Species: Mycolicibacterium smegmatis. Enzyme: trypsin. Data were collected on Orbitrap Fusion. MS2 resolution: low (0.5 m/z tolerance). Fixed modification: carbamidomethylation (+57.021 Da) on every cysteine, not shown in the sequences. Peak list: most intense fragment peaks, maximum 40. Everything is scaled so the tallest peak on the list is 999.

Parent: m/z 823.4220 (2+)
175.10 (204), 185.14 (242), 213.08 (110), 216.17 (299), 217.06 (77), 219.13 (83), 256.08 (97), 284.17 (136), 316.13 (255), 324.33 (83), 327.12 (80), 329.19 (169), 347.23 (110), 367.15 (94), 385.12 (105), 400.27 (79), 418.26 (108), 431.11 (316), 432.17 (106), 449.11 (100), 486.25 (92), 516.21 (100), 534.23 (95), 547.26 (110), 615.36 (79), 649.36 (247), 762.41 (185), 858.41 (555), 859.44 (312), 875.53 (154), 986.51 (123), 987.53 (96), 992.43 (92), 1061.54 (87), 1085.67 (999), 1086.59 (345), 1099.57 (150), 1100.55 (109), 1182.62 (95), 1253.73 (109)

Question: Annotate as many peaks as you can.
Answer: y1 +R = 175.10, y3 +GW = 418.26, y7 = 858.41, b2 +TN = 216.17, b3 +L = 329.19, b4 +A = 400.27, b5 or y4 = 547.26, y8 or b9 = 986.51, y9 or b10 = 1099.57, y7 M+1 = 859.44

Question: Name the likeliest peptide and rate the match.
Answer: TNLAM[Oxidation]LQPTIEGWR (0.99)

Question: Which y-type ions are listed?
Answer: y1, y3 and y7.